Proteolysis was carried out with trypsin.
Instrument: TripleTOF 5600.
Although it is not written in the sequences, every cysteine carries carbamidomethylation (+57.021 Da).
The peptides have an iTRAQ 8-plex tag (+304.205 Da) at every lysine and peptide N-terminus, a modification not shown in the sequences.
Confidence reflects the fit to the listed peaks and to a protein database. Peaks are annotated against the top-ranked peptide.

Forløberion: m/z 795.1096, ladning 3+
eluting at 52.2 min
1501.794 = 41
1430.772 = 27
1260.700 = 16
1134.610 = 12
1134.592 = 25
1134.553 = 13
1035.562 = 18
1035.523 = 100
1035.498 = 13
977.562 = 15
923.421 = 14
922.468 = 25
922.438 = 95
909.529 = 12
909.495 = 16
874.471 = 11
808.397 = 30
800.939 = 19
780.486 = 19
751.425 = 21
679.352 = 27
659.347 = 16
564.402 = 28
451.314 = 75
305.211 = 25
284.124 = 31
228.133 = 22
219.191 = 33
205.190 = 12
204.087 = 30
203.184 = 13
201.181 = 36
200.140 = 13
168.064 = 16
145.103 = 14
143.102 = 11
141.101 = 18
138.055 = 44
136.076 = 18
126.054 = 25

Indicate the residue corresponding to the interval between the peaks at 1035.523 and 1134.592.
The gap amounts to 99.069; the matching residue is valine (V) at residue mass 99.068.

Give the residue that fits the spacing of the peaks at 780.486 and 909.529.
The difference is 129.043, which corresponds to glutamate (E), residue mass 129.043.

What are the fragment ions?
[(305.21, "cleaved tag"), (451.31, "y1"), (564.40, "y2"), (679.35, "b4"), (780.49, "y4"), (808.40, "b5"), (909.53, "y5"), (922.44, "b6"), (1035.52, "b7"), (1134.59, "b8")]

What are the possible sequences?
TSADENLVQVLESEIK, probability 99%

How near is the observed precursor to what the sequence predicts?
Error in ppm: -1.4 (calculated m/z 795.1107).